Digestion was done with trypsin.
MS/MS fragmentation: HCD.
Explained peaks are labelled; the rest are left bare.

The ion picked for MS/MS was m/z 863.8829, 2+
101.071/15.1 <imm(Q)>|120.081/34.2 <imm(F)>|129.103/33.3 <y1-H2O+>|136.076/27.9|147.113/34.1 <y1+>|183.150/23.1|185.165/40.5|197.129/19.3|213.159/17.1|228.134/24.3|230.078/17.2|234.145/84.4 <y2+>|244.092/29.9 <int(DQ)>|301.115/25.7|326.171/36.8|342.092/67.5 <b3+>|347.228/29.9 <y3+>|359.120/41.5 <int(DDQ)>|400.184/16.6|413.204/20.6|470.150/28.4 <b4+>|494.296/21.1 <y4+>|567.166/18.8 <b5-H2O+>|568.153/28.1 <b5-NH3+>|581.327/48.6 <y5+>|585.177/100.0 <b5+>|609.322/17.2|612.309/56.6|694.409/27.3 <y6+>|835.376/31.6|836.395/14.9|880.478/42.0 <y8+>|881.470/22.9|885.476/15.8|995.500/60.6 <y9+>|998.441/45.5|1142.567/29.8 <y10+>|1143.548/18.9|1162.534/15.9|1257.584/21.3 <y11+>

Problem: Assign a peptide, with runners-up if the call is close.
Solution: [Gln->pyro-Glu]-QDDQDFDGEISFISK (90%)

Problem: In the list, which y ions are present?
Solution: y1, y2, y3, y4, y5, y6, y8, y9, y10 and y11.

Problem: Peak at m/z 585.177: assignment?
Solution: m/z 585.177 is labelled b5+, which refers to the first 5 residues (QDDQD), charge 1+.

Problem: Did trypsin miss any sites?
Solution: No missed cleavages.

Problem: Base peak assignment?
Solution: That's b5+ at m/z 585.177, in other words the first 5 residues (QDDQD), charge 1+.